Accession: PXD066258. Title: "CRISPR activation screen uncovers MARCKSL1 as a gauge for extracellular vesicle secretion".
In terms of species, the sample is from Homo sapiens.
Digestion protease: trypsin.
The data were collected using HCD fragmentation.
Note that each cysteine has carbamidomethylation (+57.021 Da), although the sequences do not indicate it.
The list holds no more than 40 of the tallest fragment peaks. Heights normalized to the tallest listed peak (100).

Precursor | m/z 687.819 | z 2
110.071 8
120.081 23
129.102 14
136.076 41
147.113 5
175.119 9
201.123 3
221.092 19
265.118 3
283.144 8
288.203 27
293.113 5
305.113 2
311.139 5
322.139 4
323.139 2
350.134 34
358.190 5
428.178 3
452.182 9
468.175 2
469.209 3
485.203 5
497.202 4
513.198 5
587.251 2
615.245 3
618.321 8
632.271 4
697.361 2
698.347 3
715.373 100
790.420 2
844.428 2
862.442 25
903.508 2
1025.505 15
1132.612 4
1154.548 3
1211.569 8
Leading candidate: YGEYFPGTGDLR - very strong
Mods: none; Elemental formula: C63H87N15O20; Theoretical neutral mass: 1373.6252 Da; Share of listed intensity explained: 85%; Measured neutral mass: 1373.623 Da; Residues whose order the peaks leave open: G7-D10
Interpreted peaks: y_7 (715.373); imm. Y (136.076); b_3 (350.134); y_2 (288.203); y_8 (862.442); imm. F (120.081); b_2 (221.092); y_9 (1025.505); y_1 (175.119); y_11 (1211.569); internal YF-CO (283.144); y_6 (618.321); y_7^2 (358.190); internal EY (293.113); internal YF (311.139); b_4 (513.198); a_4 (485.203); internal GEYF (497.202); a_3 (322.139); y_7-NH3 (698.347); internal EY-CO (265.118); internal PGTGD (428.178); y_10 (1154.548); y_8-H2O (844.428); y_7-H2O (697.361)